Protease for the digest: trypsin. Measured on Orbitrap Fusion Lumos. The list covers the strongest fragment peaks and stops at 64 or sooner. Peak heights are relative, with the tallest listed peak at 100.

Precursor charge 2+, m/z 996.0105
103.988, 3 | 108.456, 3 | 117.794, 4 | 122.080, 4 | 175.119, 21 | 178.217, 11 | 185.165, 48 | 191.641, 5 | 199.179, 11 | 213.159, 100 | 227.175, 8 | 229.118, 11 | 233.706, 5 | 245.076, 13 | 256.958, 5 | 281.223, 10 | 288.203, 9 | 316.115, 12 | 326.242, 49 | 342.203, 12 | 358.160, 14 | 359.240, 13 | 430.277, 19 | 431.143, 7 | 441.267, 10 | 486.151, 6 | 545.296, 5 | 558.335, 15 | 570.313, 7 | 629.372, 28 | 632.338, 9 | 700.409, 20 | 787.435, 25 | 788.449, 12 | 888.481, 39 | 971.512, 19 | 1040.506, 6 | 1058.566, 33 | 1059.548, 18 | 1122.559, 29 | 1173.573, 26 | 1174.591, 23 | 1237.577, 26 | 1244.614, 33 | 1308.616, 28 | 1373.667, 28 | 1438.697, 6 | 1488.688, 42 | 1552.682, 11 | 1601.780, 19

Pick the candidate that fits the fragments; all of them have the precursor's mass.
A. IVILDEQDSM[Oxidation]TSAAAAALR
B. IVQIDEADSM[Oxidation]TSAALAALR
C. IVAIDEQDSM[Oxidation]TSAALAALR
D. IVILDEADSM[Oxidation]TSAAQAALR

Choose D, IVILDEADSM[Oxidation]TSAAQAALR. Looking at matched b and y ions, we get 8 for A, 5 for B, 5 for C and 15 for D.

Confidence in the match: 0.99
Matched peaks: 213.159: b2, 326.242: b3, 185.165: a2, 1488.688: y15-CH4SO, 888.481: y9, 1244.614: y13-CH4SO, 1122.559: y11, 1308.616: y13, 1373.667: y14-CH4SO, 629.372: y6, 1237.577: y12, 787.435: y8, 175.119: y1, 700.409: y7, 430.277: y4, 1601.780: y16-CH4SO, 558.335: y5, 358.160: int(LDE), 359.240: y3, 245.076: int(DE), 342.203: int(ILD), 316.115: int(DEA), 199.179: int(IL-CO), 229.118: int(LD), 1552.682: y15, 441.267: int(VILD), 288.203: y2, 227.175: int(IL), 431.143: int(DEAD)